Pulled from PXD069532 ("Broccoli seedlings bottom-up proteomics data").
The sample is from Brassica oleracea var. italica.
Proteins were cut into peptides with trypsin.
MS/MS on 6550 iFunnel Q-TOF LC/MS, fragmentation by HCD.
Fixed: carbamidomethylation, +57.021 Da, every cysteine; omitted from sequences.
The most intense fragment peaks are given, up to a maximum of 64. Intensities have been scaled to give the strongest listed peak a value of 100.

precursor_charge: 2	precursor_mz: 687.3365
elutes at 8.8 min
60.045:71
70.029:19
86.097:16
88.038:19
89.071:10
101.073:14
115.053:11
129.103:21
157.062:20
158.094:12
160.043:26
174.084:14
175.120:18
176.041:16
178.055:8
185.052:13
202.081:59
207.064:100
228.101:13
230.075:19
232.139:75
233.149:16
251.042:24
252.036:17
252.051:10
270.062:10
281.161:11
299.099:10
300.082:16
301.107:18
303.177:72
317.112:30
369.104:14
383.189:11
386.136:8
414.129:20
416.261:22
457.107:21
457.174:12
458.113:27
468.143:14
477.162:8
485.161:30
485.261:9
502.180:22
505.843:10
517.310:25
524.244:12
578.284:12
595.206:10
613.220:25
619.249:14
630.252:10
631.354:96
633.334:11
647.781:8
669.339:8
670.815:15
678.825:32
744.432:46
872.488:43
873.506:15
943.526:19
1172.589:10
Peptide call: SNDNAQINTLAGR
Reliability: secure, 99%
Lower-ranked matches: n/a
Modifications: none; Chemical formula: C54H92N20O22; From protein: 11S globulin (BOLC5T29001H, A0A3P6F2H2); Organism: Brassica oleracea
Interpreted peaks: a1 at 60.045, imm. L/I at 86.097, imm. D at 88.038, y1-NH3 at 158.094, a2 at 174.084, y1 at 175.120, b2-NH3 at 185.052, b2 at 202.081, int ND at 230.075, y2 at 232.139, b3-H2O at 299.099, b3-NH3 at 300.082, y3 at 303.177, b3 at 317.112, b4-NH3 at 414.129, y4 at 416.261, b5-NH3 at 485.161, b5 at 502.180, y5 at 517.310, y11-NH3²⁺ at 578.284, b6-NH3 at 613.220, b6 at 630.252, y6 at 631.354, prec-NH3²⁺ at 678.825, y7 at 744.432, y8 at 872.488, y9 at 943.526, y11 at 1172.589